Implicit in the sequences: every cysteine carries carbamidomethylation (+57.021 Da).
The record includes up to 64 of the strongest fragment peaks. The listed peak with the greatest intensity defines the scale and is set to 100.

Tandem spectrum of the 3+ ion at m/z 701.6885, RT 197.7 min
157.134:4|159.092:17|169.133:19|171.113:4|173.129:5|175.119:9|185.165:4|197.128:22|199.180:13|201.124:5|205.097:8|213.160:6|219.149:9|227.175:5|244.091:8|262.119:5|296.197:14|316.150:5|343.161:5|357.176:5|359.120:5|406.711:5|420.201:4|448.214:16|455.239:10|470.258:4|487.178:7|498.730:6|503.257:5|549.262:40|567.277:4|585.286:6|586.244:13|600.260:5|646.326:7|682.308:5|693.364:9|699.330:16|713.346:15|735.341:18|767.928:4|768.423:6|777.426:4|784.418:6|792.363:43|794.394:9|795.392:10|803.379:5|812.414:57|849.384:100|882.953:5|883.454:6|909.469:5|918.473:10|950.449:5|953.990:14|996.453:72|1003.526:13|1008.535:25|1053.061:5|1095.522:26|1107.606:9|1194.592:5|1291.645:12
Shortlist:
  LIDQDQVPVVFGGWTS[Formyl]ASR: 45%
  LIDQDQVPVVFGGWTSAS[Formyl]R: 45%
The peaks do not settle the modification site.
Precursor neutral mass: 2102.044 Da
Peak identities under the best match:
| m/z | ion |
|---|---|
| 159.09 | imm(W) |
| 169.13 | int. VP-CO |
| 175.12 | y1 |
| 197.13 | int. VP |
| 199.18 | a2 |
| 205.10 | int. FG |
| 227.18 | b2 |
| 244.09 | int. DQ |
| 262.12 | int. FGG |
| 296.20 | int. VPV |
| 343.16 | int. DQV |
| 357.18 | int. IDQ |
| 359.12 | int. DQD |
| 448.21 | y4 |
| 470.26 | b4 |
| 487.18 | int. DQDQ |
| 498.73 | y9++ |
| 549.26 | y5 |
| 567.28 | b5-H2O |
| 585.29 | b5 |
| 646.33 | y12++ |
| 713.35 | b6 |
| 735.34 | y6 |
| 784.42 | a7 |
| 792.36 | y7 |
| 795.39 | b7-NH3 |
| 812.41 | b7 |
| 849.38 | y8 |
| 909.47 | b8 |
| 996.45 | y9 |
| 1008.54 | b9 |
| 1095.52 | y10 |
| 1107.61 | b10 |
| 1194.59 | y11 |
| 1291.65 | y12 |

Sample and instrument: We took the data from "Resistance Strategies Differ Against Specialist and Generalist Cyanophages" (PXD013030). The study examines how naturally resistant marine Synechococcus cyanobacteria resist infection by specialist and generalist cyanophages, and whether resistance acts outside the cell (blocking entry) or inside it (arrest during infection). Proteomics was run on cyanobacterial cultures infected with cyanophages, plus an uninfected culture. Sample details: organism: Synechococcus; treatment: cyanophage infection. Digestion enzyme: trypsin. The fragmentation method was HCD, and the measurements were made on Q Exactive.